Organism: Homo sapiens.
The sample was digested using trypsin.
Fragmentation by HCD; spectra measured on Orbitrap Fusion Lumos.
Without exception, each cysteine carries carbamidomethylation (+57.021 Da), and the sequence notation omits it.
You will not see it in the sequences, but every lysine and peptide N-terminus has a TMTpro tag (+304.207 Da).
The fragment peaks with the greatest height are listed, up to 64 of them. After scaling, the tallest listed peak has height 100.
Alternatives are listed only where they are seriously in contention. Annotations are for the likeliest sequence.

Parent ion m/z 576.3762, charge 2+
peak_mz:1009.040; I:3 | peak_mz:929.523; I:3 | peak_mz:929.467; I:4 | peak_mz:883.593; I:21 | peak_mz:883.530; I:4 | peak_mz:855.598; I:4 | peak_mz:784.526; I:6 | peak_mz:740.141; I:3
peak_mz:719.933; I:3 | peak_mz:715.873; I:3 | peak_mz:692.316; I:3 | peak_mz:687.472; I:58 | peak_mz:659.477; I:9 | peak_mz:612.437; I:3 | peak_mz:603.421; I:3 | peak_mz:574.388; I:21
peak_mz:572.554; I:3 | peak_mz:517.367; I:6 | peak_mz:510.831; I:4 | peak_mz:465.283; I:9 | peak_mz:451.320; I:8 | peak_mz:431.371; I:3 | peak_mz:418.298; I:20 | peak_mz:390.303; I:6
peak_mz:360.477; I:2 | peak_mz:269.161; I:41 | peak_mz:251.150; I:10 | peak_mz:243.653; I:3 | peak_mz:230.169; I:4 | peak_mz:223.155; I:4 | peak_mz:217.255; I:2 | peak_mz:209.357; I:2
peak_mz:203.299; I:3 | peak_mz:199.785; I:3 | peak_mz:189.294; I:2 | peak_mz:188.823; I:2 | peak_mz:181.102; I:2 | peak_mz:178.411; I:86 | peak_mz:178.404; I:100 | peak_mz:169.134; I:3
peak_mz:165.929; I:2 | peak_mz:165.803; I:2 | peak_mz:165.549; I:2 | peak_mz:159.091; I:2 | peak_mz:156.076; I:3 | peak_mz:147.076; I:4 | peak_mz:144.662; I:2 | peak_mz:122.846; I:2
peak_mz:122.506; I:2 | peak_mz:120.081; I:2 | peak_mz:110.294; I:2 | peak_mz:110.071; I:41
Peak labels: 269.161 y2 +HL; 465.283 y4 +PV; 418.298 b1 +L; 517.367 b2 +V; 574.388 b3 +G; 687.472 b4 +L; 784.526 b5 +P; 883.593 b6 +V; 510.831 b7^2 +H; 251.150 y2-18; 390.303 a1; 659.477 a4; 855.598 a6; 110.071 Imm-H
First choice: LVGLPVHL (99%)
Mods: only the fixed ones; Calculated mass: 1150.7399 Da; Precursor error: -1.8 ppm; Explained intensity: 47%; Cleavages seen: 7 of 7; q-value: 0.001; From protein: Uncharacterized protein C6orf136 (C6orf136, Q5SQH8); Position in protein: 233-240; Measured neutral mass: 1150.738 Da; Residues whose order the peaks leave open: none